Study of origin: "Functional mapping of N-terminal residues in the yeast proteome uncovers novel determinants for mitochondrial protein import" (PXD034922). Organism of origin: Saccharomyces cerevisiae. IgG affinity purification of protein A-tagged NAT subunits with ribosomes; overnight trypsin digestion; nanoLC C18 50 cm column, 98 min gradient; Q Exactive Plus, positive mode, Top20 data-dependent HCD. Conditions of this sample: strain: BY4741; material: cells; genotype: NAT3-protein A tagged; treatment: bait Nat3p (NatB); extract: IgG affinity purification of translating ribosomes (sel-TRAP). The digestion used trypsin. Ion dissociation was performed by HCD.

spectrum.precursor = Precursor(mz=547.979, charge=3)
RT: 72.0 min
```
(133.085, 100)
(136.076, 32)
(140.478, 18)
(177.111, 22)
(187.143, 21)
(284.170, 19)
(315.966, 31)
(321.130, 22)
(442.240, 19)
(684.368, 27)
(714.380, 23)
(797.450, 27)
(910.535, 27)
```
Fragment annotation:
284.170 → y2 +HK
442.240 → y4 +SA
684.368 → y6 +EL
797.450 → y7 +L
910.535 → y8 +L
714.380 → b6-18
136.076 → immonium Y
Proposed peptides:
1. QVIDYILLELSAHK | probable
Mods: none
Elemental formula: C76H124N18O22
Calculated mass: 1640.9138 Da
Share of listed intensity explained: 45%
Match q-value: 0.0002
Protein: Target of rapamycin complex 1 subunit KOG1 (KOG1, P38873)
Order not shown by the fragments: Q1-I6, E9-L10, S11-A12, H13-K14